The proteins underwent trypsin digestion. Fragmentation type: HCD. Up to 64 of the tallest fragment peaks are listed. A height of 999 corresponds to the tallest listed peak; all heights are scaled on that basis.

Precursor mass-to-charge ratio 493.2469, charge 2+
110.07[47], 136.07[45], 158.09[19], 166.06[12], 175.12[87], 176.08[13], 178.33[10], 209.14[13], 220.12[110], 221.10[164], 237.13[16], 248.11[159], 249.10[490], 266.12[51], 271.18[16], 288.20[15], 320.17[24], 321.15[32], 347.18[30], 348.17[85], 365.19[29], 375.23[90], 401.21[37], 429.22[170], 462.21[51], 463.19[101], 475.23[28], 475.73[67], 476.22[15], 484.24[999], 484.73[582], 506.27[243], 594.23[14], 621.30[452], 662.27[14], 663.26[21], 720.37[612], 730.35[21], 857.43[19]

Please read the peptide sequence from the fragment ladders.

From precursor m/z 493.2469 and charge 2+, the neutral mass comes to 984.479 Da.

The y ladder begins at 19.018 (water plus a proton) and is read from the C-terminus:
y1 175.12: +156.10 = R
y2 288.20: +113.08 = L/I
y3 375.23: +87.03 = S
y4 506.27: +131.04 = M
y5 621.30: +115.03 = D
y6 720.37: +99.07 = V
y7 857.43: +137.06 = H
End of the y ladder to MH+: 128.06 = Q

We read the b series from the N-terminus, starting from a proton (1.007):
b2 266.12: +265.11 = possibly H + Q
b3 365.19: +99.07 = V

The peptide matched here is QHVDMSIR; its mass is calculated as 984.481 Da. The steps do not tell L from I, so the letters chosen there are not shown by the ladders.

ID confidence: 99%
Ion assignments: 175.12 y1, 288.20 y2, 375.23 y3, 506.27 y4, 621.30 y5, 720.37 y6, 857.43 y7, 429.22 y7²⁺, 266.12 b2, 365.19 b3, 158.09 y1-NH3, 271.18 y2-NH3, 248.11 b2-H2O, 249.10 b2-NH3, 347.18 b3-H2O, 348.17 b3-NH3, 462.21 b4-H2O, 463.19 b4-NH3, 594.23 b5-NH3, 484.24 precursor-H2O²⁺, 484.73 precursor-NH3²⁺, 209.14 int. HV-CO, 237.13 int. HV, 110.07 imm. H